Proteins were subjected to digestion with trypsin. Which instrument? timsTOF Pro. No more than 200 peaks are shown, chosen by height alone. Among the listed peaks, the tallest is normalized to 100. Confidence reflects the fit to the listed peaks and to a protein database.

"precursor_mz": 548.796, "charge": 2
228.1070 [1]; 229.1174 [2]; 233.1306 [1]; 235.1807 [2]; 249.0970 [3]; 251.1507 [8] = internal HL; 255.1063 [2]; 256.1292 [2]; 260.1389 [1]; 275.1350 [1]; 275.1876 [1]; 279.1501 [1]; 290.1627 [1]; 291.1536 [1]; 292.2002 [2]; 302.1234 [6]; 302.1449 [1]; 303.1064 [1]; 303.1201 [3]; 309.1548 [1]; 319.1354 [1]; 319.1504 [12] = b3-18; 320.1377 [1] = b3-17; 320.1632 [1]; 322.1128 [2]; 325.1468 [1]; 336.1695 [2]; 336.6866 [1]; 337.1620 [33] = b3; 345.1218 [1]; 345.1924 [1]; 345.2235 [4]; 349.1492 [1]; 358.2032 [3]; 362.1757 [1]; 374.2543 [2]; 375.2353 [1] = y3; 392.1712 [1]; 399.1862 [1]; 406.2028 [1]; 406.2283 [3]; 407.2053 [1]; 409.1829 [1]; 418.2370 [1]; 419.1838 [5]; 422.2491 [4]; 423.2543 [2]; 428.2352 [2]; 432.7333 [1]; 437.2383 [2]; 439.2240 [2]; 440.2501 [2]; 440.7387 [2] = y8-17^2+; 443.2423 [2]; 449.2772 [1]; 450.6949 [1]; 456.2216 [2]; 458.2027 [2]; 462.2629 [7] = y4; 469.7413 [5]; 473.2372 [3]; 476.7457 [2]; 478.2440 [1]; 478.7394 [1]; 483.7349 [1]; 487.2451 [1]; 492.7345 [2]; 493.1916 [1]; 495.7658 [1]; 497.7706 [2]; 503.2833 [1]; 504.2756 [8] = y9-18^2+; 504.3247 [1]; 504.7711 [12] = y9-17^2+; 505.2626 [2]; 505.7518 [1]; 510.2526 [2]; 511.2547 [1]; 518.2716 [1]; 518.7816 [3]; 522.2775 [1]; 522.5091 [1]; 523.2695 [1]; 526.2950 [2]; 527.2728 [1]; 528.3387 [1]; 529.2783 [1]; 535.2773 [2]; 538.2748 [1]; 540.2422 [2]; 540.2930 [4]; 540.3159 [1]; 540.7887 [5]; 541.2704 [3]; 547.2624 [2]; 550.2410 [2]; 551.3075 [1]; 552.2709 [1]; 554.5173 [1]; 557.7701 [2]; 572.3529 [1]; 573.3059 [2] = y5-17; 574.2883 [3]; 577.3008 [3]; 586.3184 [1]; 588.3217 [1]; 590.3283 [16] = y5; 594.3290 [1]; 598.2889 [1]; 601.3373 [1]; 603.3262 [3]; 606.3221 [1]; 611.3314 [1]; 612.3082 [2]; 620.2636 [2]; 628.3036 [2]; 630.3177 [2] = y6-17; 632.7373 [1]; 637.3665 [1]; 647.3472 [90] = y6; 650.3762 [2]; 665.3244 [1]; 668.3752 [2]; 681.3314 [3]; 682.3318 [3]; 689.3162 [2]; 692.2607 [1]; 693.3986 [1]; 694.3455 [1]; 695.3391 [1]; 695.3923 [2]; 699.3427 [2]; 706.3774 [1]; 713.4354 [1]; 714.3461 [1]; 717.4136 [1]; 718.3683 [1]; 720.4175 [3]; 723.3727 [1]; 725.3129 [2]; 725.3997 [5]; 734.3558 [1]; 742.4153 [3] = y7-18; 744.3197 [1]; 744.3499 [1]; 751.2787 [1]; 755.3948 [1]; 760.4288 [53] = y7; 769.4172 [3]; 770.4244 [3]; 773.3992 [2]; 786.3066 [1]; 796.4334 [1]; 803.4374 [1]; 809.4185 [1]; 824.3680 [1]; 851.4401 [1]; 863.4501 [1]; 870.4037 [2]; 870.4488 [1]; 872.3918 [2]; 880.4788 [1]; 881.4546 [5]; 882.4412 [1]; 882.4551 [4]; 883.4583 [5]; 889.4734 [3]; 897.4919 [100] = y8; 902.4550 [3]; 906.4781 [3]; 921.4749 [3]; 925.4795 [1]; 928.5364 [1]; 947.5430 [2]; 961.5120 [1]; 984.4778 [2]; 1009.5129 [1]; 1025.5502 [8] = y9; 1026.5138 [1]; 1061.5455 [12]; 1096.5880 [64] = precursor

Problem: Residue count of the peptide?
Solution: Peptide length = 10 residues.

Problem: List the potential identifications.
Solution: AQHLGQSTVR
Estimated probability: 0.99

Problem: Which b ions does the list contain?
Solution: b3.

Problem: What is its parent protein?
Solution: ATP synthase subunit beta (atpD, Q9A2V9), residues 106 to 115.